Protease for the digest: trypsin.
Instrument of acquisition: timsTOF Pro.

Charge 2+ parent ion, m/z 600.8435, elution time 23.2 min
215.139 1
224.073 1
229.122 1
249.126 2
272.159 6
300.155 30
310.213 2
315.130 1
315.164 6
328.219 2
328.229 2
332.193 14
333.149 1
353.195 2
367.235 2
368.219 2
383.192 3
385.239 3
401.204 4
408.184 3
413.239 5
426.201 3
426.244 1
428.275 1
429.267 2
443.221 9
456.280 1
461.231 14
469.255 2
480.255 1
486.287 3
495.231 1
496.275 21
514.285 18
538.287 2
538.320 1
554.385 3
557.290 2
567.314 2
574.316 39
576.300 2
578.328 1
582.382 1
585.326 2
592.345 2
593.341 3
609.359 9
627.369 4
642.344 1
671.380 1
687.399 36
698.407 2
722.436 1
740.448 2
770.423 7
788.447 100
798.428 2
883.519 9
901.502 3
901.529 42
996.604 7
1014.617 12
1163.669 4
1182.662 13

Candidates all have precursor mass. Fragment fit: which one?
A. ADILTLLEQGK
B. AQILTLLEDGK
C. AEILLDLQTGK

Answer: A, ADILTLLEQGK. Series b and y, matched ions: 12 for A, 0 for B and 0 for C.

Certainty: near certain
Peak labels: 788.447 (y7), 901.529 (y8), 574.316 (y5), 687.399 (y6), 300.155 (b3), 496.275 (b5-H2O), 514.285 (b5), 332.193 (y3), 461.231 (y4), 1014.617 (y9), 609.359 (b6-H2O), 443.221 (y4-H2O), 883.519 (y8-H2O), 996.604 (y9-H2O), 315.164 (y3-NH3), 272.159 (a3), 413.239 (b4), 627.369 (b6), 486.287 (a5), 310.213 (internal-ILT-H2O), 740.448 (b7), 557.290 (y5-NH3), 328.219 (internal-ILT), 315.130 (internal-EQG), 215.139 (internal-LT), 722.436 (b7-H2O)